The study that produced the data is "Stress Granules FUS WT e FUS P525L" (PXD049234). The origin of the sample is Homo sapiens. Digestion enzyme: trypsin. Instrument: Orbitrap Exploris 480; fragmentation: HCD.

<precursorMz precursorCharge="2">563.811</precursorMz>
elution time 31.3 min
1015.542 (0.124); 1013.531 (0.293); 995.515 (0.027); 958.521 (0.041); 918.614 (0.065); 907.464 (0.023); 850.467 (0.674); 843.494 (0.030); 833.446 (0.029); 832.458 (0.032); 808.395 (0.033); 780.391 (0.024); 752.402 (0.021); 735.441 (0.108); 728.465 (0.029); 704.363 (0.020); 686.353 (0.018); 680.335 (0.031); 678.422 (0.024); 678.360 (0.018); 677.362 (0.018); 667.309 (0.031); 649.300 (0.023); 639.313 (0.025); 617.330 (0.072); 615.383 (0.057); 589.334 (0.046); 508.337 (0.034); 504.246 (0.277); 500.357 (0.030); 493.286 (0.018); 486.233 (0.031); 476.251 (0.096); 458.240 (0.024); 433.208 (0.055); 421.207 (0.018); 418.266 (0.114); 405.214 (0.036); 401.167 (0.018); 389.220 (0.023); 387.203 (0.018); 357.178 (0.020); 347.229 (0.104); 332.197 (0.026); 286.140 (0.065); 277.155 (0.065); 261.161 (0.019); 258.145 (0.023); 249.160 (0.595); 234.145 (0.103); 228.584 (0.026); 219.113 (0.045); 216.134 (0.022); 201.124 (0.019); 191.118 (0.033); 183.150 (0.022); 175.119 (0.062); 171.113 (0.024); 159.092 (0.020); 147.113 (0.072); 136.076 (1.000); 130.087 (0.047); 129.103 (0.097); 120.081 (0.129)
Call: IYN[Deamidated]GLFAISK
Reliability: high, 99%
Modified residues: deamidation on N3
Explained intensity: 72%
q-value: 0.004
Protein match: Kinesin-like protein KIF14 (KIF14, Q15058)
Protein positions: 1274-1283
Taxon: Homo sapiens
Matched peaks:
mz,ion
136.076,Imm-Y
850.467,y8
249.160,a2
1013.531,y9
120.081,Imm-F
418.266,y4
735.441,y7
347.229,y3
234.145,y2
129.103,y1-18
147.113,y1
286.140,int(N[Deamidated]GL)
277.155,b2
433.208,int(N[Deamidated]GLF)
130.087,y1-17
219.113,int(FA)
191.118,int(FA-28)
832.458,y8-18
833.446,y8-17
995.515,y9-18
332.197,int(LFA)
171.113,int(GL)
780.391,b7
678.422,y6
389.220,int(GLFA)
216.134,y2-18
752.402,a7
201.124,int(IS)
261.161,int(LF)